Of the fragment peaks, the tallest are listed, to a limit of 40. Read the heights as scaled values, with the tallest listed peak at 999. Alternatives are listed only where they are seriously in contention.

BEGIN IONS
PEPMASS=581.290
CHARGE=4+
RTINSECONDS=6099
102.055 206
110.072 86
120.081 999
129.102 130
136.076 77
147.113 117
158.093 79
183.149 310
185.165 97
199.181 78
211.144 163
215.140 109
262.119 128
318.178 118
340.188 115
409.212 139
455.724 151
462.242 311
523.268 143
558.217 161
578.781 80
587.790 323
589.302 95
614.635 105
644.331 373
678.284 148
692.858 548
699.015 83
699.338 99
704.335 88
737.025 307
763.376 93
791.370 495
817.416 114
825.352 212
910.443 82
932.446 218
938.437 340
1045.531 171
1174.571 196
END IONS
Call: INDRYEFPLQLDLDRDDGK (toss-up); or INDRYEFPIQLDLDRDDGK (toss-up)
These differ only by I and L, which have the same mass.
Marked peaks for the leading candidate:
147.113  y1 +K
1174.571  y10
587.790  y10²⁺
644.331  y11²⁺ +L
692.858  y12²⁺ +P
462.242  y12³⁺
699.015  y17³⁺
737.025  y18³⁺ +N
791.370  b6
938.437  b7 +F
129.102  y1-H2O
578.781  y10-H2O²⁺
763.376  a6
910.443  a7
183.149  internal PL-CO
211.144  internal PL
102.055  imm(E)
120.081  imm(F)
136.076  imm(Y)

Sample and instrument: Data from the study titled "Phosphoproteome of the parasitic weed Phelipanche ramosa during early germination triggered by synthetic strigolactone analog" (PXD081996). Sample details: organism: Phelipanche ramosa; material: seeds. Proteolysis: trypsin. The peptide ions were fragmented by HCD; the mass spectrometer was Orbitrap Exploris 240.